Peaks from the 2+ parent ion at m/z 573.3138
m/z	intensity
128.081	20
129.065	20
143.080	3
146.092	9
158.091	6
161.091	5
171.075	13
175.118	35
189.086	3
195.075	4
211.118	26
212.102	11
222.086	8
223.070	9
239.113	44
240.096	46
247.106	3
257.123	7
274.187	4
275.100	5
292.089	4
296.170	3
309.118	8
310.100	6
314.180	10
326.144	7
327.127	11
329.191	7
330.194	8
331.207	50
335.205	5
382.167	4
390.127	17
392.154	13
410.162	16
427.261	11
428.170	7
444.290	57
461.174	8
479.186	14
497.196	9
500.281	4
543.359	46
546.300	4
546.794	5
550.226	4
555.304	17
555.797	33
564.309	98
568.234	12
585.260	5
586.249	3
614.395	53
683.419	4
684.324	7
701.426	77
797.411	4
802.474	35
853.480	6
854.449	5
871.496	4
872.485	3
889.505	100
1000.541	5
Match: QQSTSAVIGVR
Estimated confidence: 99%
Modified residues: none
Molecular formula: C47H84N16O17
Theoretical neutral mass: 1144.6200 Da
Precursor mass error: -6.1 ppm
Bond coverage: 9 of 10
Residues the ladder does not order: none
Explained peaks: 158.09 [y1-NH3], 161.09 [internal-ST-CO], 171.08 [internal-ST-H2O], 175.12 [y1], 189.09 [internal-ST], 239.11 [b2-H2O], 240.10 [b2-NH3], 257.12 [b2], 274.19 [y2], 314.18 [y3-NH3], 326.14 [b3-H2O], 327.13 [b3-NH3], 331.21 [y3], 427.26 [y4-NH3], 428.17 [b4-NH3], 444.29 [y4], 500.28 [y10-H2O²⁺], 543.36 [y5], 564.31 [p-H2O²⁺], 585.26 [b6-H2O], 586.25 [b6-NH3], 614.40 [y6], 683.42 [y7-H2O], 684.32 [b7-H2O], 701.43 [y7], 797.41 [b8-H2O], 802.47 [y8], 871.50 [y9-H2O], 872.49 [y9-NH3], 889.51 [y9], 1000.54 [y10-NH3]

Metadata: Species sampled: Homo sapiens. Fragmentation method: HCD.